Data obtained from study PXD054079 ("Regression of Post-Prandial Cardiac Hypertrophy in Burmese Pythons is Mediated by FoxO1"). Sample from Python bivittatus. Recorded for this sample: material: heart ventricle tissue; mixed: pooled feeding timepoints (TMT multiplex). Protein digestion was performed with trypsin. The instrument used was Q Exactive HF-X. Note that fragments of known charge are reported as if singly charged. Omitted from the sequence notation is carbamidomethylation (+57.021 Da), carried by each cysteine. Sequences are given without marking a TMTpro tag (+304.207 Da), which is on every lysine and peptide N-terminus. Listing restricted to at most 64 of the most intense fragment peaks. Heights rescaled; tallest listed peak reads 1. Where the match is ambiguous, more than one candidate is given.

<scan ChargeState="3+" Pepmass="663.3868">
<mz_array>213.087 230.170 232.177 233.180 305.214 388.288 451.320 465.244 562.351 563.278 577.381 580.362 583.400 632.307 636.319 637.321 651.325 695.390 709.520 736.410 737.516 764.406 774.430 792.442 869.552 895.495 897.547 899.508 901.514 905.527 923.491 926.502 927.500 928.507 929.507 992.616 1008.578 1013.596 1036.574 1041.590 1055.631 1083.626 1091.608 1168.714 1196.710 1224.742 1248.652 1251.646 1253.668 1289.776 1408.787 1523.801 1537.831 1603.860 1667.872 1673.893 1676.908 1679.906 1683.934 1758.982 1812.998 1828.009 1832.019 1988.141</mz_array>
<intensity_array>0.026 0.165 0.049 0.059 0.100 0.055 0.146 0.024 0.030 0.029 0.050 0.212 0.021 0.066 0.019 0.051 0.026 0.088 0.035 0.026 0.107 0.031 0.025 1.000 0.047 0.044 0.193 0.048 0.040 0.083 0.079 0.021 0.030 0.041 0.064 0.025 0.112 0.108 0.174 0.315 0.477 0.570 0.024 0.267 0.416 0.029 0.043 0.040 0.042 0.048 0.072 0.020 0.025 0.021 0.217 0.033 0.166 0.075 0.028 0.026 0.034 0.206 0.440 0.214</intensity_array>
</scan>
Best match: KCWIPDEK
Confidence: very strong
Not ruled out: n/a
Calculated monoisotopic mass: 1987.1383 Da; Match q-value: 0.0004; Source protein: Myosin heavy chain, cardiac muscle isoform isoform X3 (LOC103050634, A0A9F2QWV4); Residues: 123-130; Species: Python bivittatus; Measured neutral mass: 1987.139 Da; Residues whose order the peaks leave open: none
Matched peaks: 792.442 is y4+, 1083.626 is b3+, 1055.631 is a3+, 1196.710 is b4+, 1168.714 is a4+, 1988.141 is prec+, 580.362 is y2+, 897.547 is b2+, 451.320 is y1+, 737.516 is b1+, 305.214 is cleaved tag, 695.390 is y3+, 905.527 is y5+, 1408.787 is b6+, 869.552 is a2+, 1251.646 is y7+, 709.520 is a1+, 562.351 is y2-H2O+, 213.087 is internal PD, 774.430 is y4-H2O+, 1537.831 is b7+, 1091.608 is y6+